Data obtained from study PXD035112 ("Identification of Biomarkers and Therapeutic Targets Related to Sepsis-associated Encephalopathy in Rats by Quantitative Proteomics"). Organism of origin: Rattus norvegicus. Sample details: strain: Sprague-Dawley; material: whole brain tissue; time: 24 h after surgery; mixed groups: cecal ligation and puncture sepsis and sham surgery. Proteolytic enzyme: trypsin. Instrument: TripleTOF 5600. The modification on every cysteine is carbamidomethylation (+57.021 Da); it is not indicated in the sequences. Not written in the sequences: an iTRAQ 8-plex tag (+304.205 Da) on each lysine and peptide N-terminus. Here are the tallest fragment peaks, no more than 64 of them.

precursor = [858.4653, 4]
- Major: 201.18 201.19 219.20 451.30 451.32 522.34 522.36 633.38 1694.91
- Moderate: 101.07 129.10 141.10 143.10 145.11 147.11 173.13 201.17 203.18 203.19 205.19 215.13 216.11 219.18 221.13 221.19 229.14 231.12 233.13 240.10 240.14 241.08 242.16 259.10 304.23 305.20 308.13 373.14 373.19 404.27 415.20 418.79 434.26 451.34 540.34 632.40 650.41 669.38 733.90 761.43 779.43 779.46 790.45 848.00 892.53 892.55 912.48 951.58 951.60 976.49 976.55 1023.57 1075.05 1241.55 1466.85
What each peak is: 451.32 y1 +K, 522.36 y2 +A, 650.41 y3 +Q, 779.46 y4 +E, 892.55 y5 +L, 1023.57 y6 +M, 404.27 b1 +V, 418.79 b2^2 +K, 951.60 b3 +D, 540.34 b4^2 +Q, 669.38 b6^2 +EE, 733.90 b7^2 +E, 790.45 b8^2 +L, 1694.91 b9 +D, 912.48 b10^2 +E, 632.40 y3-H2O, 633.38 y3-NH3, 761.43 y4-H2O, 1075.05 b14-H2O^2, 373.14 internal DQE, 373.19 internal IQM, 101.07 immonium Q
Likeliest peptide: VKDQEEELDEQAGSIQMLEQAK
Certainty: 0.99
Also possible: n/a
Chemical formula: C125[13C]21H244N37[15N]3O51S
Precursor error: +7.4 ppm
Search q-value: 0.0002
Protein match: Unconventional myosin-XVIIIa (Myo18a, D3ZFD0)
Residues: 1541-1562
Residues the ladder does not order: Q11-Q16